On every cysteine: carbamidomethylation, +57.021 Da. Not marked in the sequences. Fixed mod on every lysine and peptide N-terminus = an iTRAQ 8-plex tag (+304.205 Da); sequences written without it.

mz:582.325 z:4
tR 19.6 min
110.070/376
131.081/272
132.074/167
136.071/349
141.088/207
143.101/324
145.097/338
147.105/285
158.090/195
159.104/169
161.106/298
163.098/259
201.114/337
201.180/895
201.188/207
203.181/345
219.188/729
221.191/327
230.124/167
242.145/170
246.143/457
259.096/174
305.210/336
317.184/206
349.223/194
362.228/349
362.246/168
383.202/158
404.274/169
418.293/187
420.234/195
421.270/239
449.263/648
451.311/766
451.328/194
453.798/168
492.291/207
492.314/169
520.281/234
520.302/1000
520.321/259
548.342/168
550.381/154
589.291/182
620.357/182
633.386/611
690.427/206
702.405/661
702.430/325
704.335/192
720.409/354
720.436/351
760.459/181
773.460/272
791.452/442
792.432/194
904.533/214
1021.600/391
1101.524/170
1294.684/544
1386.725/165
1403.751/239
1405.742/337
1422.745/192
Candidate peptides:
* GSALSALQGTN[Deamidated]DEIGRK - 55%
* GSALSALQGTNDEIGRK as its M+1 isotope - 35%
Observed mass: 2325.271 Da
Fragment matches (first sequence): 305.210 [intact tag] | 362.228 [b1] | 421.270 [a2] | 449.263 [b2] | 451.311 [y1] | 492.314 [a3] | 520.302 [b3] | 633.386 [b4] | 702.405 [b5-H2O] | 720.409 [b5] | 791.452 [b6] | 904.533 [b7] | 1021.600 [y6] | 1294.684 [y9] | 1405.742 [y10-NH3] | 1422.745 [y10]

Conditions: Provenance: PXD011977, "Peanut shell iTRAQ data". The analysed material came from Arachis hypogaea. Sample conditions: run type: fraction series; material: shell; extract: high-pH reversed-phase peptide fraction; itraq channels: mixed treatment conditions. enzyme=trypsin. The instrument was TripleTOF 5600.